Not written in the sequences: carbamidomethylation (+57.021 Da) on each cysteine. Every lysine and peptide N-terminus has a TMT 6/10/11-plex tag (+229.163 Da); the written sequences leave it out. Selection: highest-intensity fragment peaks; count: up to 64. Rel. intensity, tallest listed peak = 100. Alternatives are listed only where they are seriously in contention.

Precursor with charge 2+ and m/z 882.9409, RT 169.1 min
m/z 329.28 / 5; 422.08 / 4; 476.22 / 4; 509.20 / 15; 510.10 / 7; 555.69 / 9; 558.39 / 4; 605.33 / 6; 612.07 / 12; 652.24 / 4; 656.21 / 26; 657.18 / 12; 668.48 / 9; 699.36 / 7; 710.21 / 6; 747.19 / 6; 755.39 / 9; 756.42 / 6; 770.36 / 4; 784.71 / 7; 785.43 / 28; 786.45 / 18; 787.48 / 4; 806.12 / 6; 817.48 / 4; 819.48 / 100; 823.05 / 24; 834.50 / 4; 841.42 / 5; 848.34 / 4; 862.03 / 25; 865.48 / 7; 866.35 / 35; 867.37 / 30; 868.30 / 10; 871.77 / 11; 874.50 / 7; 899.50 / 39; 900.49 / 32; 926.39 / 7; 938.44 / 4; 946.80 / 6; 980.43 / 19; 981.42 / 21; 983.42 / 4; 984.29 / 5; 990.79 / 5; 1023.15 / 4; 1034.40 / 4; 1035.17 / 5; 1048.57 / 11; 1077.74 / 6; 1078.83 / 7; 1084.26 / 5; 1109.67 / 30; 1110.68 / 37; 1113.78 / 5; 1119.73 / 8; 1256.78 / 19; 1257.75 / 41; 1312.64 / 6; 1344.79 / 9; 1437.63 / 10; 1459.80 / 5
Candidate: VTQQVNPIFSDCQ (confidence 0.99)
Elemental formula: C73[13C]4H122N19[15N]O25S | Theoretical neutral mass: 1763.8715 Da | Precursor mass error: -2.4 ppm | Share of listed intensity explained: 33% | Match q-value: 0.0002
Assignments:
* 422.08 = y3+
* 509.20 = y4+
* 656.21 = y5+
* 866.35 = y7+
* 980.43 = y8+
* 329.28 = b1+
* 558.39 = b3+
* 785.43 = b5+
* 899.50 = b6+
* 1109.67 = b8+
* 1256.78 = b9+
* 848.34 = y7-H2O+
* 668.48 = b4-H2O+
* 510.10 = y4+ 13C
* 657.18 = y5+ 13C
* 786.45 = b5+ 13C

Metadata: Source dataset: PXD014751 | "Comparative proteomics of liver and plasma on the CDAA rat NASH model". Organism(s): Rattus norvegicus. The sample: strain: Han Wistar (RjHan:WI); time: 12 weeks on diet; diet: CDAA and CSAA animals mixed in one TMT plex. The protease here was trypsin. Fragmentation by CID; spectra measured on Orbitrap Fusion Lumos. Fragment tolerance: 0.5 m/z.